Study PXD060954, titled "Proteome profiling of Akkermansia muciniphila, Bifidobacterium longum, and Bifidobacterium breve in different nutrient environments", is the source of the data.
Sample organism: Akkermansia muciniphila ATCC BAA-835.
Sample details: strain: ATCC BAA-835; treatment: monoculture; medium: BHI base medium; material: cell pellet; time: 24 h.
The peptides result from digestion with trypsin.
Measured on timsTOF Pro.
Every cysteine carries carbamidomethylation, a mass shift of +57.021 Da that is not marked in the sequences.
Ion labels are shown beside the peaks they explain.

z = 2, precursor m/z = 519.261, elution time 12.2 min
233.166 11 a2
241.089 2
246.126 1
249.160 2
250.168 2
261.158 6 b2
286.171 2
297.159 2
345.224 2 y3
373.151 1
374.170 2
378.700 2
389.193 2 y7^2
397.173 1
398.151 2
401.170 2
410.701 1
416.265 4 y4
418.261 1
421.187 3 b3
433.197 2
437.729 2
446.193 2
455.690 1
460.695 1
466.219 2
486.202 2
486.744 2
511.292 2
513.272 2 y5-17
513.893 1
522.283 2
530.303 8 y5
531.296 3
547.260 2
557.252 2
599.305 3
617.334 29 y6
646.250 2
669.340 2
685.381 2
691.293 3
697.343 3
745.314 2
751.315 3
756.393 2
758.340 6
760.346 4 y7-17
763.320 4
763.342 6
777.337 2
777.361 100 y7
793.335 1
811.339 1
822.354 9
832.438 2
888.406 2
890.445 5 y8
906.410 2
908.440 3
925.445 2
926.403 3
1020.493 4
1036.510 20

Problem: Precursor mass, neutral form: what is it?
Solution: Taking the proton mass 1.00728 off the m/z and then multiplying by 2 gives 1036.507 Da.

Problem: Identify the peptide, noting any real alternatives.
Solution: {"FICSNAGLR": 0.99}

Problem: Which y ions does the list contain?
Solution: y3, y4, y5, y6, y7 and y8.

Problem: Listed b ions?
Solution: b2 and b3.